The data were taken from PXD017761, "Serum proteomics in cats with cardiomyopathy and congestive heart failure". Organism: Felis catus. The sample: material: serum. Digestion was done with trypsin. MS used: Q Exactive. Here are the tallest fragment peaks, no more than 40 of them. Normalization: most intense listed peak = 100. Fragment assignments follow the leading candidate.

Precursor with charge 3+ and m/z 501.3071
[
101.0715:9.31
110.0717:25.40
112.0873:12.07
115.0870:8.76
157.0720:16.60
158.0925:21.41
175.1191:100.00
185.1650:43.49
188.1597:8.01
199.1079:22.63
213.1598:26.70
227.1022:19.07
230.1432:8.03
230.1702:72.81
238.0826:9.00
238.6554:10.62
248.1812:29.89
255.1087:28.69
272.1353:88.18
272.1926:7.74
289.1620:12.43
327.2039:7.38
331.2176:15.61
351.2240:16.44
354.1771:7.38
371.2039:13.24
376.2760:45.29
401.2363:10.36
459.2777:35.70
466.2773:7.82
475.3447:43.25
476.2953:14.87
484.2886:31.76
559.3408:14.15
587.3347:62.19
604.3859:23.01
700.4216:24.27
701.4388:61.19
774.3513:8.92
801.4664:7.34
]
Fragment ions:
| m/z | ion |
|---|---|
| 376.2760 | y1 +K(+229.16) |
| 475.3447 | y2 +V |
| 604.3859 | y3 +E |
| 701.4388 | y4 +P |
| 351.2240 | y4++ |
| 331.2176 | b1 +(+229.16)-T |
| 459.2777 | b2 +Q |
| 587.3347 | b3 +Q |
| 700.4216 | b4 +L |
| 801.4664 | b5 +T |
| 559.3408 | a3 |
| 101.0715 | Imm-Q |
| 230.1702 | whole tag |
ID: (+229.16)-TQQLTPEVK(+229.16) - 99%
Precursor mass error: +5.1 ppm; Explained intensity: 42%; Backbone bonds with an ion: 8 of 8; Protein: Alpha-2-macroglobulin (A2M, A0ABI7YCN6); Position in protein: 983-991; Protein's organism: Felis catus; Precursor neutral mass: 1500.899 Da